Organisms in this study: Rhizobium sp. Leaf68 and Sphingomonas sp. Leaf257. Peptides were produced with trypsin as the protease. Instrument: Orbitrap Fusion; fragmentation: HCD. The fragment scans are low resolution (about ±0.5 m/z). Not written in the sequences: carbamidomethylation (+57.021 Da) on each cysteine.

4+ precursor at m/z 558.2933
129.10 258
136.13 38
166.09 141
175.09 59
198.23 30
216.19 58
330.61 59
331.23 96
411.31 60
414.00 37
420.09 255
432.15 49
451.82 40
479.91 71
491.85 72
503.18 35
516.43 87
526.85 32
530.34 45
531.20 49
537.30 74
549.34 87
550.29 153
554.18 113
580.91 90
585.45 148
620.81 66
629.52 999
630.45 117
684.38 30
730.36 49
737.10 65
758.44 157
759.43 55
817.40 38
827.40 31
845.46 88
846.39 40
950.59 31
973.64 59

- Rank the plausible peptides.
  IRMEVESKPEEIETLDRR
Posterior probability: 99%
Alternative assignments: none in contention

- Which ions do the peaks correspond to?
  y10^2 = 629.52 | y10^3 = 420.09 | b6 = 758.44 | y2^2 = 166.09 | prec-H2O^4 = 554.18 | y2 = 331.23 | y9^2 = 580.91 | b7 = 845.46 | y8^2 = 516.43 | y12^2 = 737.10 | b8 = 973.64 | y1 = 175.09 | b6 13C = 759.43 | b4 = 530.34 | b7 13C = 846.39 | y7^2 = 451.82 | b9-H2O^2 = 526.85 | b16^2 = 950.59 | y11-H2O^2 = 684.38

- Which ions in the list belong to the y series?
  y1, y2, y7, y8, y9, y10 and y12.